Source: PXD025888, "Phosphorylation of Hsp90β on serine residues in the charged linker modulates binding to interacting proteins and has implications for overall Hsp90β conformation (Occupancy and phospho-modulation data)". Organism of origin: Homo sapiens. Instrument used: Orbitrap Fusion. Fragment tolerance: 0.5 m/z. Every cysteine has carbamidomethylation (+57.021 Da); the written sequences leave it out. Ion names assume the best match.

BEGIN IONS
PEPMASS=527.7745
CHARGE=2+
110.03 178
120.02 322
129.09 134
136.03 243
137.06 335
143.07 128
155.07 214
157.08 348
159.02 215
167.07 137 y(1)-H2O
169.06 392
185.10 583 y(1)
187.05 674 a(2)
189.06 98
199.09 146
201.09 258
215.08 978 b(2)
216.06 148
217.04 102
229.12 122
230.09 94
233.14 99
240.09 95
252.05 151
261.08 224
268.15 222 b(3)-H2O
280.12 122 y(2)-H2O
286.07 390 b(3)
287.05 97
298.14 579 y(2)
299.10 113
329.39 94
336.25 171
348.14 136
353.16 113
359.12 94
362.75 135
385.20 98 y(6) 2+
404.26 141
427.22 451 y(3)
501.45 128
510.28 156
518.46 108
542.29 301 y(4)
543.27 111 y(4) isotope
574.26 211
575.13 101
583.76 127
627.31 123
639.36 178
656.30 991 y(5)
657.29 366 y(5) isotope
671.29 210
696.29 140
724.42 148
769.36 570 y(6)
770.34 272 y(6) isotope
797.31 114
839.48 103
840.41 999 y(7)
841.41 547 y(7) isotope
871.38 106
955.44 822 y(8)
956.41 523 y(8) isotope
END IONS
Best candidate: VDALNDEIR[+10.0083], 0.99
Molecular formula: C37[13C]6H73N9[15N]4O17 | Error: +1.4 ppm | Backbone bonds with an ion: 8 of 8 | Protein: Structural maintenance of chromosomes protein 3 (SMC3, Q9UQE7) | Residues: 797-805 | Order taken from the database: none